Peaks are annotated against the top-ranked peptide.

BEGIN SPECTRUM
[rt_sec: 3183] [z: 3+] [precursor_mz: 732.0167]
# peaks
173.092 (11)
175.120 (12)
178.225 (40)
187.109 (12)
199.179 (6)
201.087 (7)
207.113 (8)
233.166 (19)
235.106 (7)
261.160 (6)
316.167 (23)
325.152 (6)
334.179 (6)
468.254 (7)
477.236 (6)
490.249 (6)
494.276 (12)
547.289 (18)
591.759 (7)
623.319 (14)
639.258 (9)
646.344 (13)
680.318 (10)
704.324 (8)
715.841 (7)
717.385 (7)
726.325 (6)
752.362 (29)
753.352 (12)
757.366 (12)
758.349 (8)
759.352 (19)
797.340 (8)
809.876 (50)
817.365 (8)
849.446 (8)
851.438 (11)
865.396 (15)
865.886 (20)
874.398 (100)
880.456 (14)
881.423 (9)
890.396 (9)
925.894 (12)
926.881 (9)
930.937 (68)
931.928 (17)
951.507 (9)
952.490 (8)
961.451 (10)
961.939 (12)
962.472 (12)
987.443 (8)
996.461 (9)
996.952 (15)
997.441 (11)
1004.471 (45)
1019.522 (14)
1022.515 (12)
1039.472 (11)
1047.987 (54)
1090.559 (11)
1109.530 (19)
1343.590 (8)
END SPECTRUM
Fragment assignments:
175.120	y1
494.276	y4
623.319	y5
752.362	y6
851.438	y7
1109.530	y10
680.318	y12^2
715.841	y13^2
759.352	y14^2
809.876	y15^2
874.398	y16^2
930.937	y17^2
1004.471	y18^2
1047.987	y19^2
187.109	b2
334.179	b3
865.396	y16-H2O^2
865.886	y16-NH3^2
1039.472	y19-NH3^2
316.167	b3-H2O
173.092	internal EA-CO
201.087	internal EA
233.166	internal FI-CO
261.160	internal FI
477.236	internal SFIE
Proposed sequence: VSFIETSALDGSNVEEAFTR plus a sodium ion in place of a proton (+21.982 Da), site not determined [0.90]
Protein: Uncharacterized protein (I4F81_011293, A0ACC3CFD5) | Residues: 148-167 | Precursor neutral mass: 2193.028 Da

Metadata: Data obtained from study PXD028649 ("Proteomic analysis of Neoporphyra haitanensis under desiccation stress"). Taxon: Pyropia haitanensis. Conditions of this sample: material: thalli; treatment: hydrated (control). The protein sample was treated with trypsin for digestion. Fragmentation: HCD; instrument: Orbitrap Fusion Lumos.